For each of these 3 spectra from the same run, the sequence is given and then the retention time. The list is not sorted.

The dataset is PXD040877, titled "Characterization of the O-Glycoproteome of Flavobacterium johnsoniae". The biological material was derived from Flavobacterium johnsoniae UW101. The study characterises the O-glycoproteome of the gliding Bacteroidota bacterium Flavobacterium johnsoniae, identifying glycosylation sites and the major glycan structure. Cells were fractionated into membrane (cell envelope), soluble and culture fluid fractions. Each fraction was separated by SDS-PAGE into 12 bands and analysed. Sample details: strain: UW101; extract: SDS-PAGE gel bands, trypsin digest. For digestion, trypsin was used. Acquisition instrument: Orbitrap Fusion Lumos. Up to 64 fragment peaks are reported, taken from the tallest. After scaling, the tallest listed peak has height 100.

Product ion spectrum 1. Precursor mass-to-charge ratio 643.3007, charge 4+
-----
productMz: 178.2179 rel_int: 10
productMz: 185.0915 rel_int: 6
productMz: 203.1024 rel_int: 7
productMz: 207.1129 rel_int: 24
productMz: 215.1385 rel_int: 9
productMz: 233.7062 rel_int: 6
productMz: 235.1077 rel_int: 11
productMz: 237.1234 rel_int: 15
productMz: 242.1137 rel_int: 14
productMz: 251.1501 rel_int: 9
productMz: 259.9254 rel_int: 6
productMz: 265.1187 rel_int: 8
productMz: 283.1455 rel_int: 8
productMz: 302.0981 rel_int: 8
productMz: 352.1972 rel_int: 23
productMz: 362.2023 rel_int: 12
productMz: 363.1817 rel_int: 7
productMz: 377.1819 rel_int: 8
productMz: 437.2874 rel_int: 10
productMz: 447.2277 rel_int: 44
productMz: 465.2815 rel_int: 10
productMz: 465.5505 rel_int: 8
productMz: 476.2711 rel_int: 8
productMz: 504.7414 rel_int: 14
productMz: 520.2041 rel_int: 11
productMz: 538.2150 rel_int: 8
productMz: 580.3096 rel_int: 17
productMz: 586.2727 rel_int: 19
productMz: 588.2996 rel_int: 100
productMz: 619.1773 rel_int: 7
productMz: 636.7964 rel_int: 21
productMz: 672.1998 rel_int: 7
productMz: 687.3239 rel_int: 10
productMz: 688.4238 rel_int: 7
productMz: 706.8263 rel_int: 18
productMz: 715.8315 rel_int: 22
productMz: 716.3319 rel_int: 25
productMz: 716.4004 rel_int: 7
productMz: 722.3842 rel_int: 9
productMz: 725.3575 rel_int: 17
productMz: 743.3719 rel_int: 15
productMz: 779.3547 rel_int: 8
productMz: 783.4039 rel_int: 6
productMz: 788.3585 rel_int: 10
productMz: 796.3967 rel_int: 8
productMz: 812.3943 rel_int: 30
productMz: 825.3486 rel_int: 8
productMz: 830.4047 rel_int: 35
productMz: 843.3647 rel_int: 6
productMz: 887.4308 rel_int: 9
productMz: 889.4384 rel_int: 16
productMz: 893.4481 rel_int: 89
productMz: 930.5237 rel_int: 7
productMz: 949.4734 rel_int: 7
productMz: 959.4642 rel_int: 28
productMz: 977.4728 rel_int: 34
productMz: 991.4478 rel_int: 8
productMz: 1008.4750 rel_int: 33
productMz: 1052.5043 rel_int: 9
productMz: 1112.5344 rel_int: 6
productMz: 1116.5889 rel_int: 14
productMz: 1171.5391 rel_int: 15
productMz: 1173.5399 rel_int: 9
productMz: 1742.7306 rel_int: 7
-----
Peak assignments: 362.20 y3 +NTK; 588.30 y5 +PE; 725.36 y6 +H; 363.18 y6^2; 796.40 y7 +A; 893.45 y8 +P; 447.23 y8^2; 1008.48 y9 +D; 504.74 y9^2; 1171.54 y10 +Y; 586.27 y10^2; 636.80 y11^2 +T; 687.32 y12^2 +T; 715.83 y13^2 +G; 215.14 b2 +LT; 352.20 b3 +H; 465.28 b4 +L; 580.31 b5 +N[Deamidated]; 743.37 b6 +Y; 830.40 b7 +S; 977.47 b8 +F; 237.12 y4-H2O^2; 991.45 y9-NH3; 706.83 y13-H2O^2; 788.36 y14-H2O^2; 812.39 b7-H2O; 959.46 b8-H2O; 437.29 a4; 949.47 a8; 185.09 int TT-H2O; 203.10 int TT; 207.11 int SF-CO; 235.11 int SF; 251.15 int HL; 265.12 int TY; 716.33 y13^2 M+1
Plausible peptides:
1. LTHLN[Deamidated]YSFYGTTYDPAHPENTK (99%)
Eluted at 32.2 min

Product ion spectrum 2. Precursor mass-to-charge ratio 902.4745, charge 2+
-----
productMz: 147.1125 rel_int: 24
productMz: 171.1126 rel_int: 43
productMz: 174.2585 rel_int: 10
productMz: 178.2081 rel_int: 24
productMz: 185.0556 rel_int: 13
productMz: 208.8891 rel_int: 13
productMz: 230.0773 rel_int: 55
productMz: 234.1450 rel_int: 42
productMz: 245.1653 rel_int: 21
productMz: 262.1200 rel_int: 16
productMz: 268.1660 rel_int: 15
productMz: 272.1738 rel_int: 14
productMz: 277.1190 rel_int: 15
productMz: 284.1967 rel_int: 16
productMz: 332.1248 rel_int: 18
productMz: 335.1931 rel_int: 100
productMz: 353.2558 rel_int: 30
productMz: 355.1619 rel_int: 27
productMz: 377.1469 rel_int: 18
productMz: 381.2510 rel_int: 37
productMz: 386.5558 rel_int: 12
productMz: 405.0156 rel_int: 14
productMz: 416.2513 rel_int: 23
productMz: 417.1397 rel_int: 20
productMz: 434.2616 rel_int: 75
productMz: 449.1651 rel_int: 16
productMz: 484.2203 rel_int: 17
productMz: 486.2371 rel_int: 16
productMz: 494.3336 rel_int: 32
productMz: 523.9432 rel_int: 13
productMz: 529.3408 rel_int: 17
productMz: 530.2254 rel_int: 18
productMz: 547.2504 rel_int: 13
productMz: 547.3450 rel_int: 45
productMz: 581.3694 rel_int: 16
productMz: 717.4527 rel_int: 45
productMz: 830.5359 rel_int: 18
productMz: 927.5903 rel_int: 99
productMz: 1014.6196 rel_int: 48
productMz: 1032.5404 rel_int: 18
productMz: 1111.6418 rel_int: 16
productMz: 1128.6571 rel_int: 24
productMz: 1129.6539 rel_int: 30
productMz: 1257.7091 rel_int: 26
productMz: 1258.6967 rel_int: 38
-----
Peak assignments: 147.11 y1 +K; 234.15 y2 +S; 335.19 y3 +T; 434.26 y4 +V; 547.35 y5 +I; 717.45 y7 +GL; 830.54 y8 +L; 927.59 y9 +P; 1014.62 y10 +S; 1128.66 y11 +N; 1257.71 y12 +E; 171.11 b2 +GL; 547.25 b5 +DNF; 416.25 y4-H2O; 529.34 y5-H2O; 1111.64 y11-NH3; 530.23 b5-NH3; 230.08 int DN; 262.12 int NF; 268.17 int PLG; 277.12 int FE; 284.20 int LGL; 377.15 int DNF; 381.25 int PLGL; 494.33 int PLGLI; 1129.65 y11 M+1
Plausible peptides:
1. GLDNFENSPLGLIVTSK (99%)
Eluted at 46.6 min

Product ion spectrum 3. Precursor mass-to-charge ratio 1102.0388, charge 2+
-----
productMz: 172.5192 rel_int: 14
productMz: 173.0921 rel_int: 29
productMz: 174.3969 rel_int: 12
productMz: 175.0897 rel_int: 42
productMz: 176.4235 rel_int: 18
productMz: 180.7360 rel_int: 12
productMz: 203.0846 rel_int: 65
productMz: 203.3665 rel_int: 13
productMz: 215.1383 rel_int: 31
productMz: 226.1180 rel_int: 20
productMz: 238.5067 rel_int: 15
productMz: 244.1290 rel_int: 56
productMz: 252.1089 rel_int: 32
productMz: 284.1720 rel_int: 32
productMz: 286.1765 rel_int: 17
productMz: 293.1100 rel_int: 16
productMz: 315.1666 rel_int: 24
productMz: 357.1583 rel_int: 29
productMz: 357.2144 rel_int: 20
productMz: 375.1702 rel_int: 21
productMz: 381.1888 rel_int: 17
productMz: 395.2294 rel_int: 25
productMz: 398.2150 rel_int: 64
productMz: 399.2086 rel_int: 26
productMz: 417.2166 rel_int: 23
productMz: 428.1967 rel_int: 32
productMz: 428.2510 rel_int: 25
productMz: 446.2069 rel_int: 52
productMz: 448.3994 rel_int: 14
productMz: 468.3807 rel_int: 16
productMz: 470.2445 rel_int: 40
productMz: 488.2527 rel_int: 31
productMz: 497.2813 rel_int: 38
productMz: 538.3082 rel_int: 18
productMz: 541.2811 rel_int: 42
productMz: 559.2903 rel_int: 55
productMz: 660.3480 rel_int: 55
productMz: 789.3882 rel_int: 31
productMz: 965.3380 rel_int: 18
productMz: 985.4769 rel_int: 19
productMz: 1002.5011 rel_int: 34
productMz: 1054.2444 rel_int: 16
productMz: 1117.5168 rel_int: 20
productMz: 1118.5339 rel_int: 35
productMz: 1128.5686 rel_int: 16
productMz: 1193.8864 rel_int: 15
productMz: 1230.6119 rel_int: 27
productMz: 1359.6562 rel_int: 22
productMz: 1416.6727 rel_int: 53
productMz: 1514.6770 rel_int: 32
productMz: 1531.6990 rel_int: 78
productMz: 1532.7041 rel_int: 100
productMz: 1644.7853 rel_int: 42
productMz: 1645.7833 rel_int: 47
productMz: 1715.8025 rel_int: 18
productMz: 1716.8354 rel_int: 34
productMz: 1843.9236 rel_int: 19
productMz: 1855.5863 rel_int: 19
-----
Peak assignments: 284.17 y2 +HK; 398.22 y3 +N; 497.28 y4 +V; 660.35 y5 +Y; 789.39 y6 +E; 1002.50 y8 +NV; 1117.52 y9 +D; 1230.61 y10 +L; 1359.66 y11 +E; 1416.67 y12 +G; 1531.70 y13 +N[Deamidated]; 1644.79 y14 +L; 203.08 b2 +AM; 417.22 b4 +IT; 488.25 b5 +A; 559.29 b6 +A; 381.19 y3-NH3; 985.48 y8-NH3; 1514.68 y13-NH3; 399.21 b4-H2O; 470.24 b5-H2O; 541.28 b6-H2O; 175.09 a2; 173.09 int TA; 215.14 int IT; 226.12 int TAA-H2O; 244.13 int TAA; 252.11 int NH; 286.18 int ITA; 357.21 int ITAA; 1532.70 y13 M+1; 1645.78 y14 M+1
Plausible peptides:
1. AMITAALN[Deamidated]GELDNVEYVNHK (99%)
Eluted at 39.8 min